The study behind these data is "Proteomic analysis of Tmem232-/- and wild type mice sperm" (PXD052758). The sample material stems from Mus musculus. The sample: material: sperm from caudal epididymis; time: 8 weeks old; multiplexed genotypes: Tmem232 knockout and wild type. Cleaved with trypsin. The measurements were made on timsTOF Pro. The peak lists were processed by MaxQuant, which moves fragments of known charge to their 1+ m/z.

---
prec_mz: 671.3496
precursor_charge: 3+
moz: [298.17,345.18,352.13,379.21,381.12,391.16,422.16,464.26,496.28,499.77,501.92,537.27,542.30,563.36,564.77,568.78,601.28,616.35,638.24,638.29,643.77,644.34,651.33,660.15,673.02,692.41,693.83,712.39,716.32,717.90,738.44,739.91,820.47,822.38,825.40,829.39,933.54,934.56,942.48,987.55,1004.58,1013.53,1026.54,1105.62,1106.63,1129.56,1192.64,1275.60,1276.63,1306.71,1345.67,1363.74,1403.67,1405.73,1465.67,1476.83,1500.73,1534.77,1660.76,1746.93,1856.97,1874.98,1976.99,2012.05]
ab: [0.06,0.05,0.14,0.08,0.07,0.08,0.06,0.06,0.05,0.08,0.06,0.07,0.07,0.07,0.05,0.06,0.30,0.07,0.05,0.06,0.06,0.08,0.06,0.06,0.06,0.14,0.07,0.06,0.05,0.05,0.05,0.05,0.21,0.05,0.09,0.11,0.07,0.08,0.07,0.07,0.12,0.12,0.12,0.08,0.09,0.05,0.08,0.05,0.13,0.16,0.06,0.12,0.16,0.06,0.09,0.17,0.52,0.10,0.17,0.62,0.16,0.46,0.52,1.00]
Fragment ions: no assignments
Candidates: no peptide assigned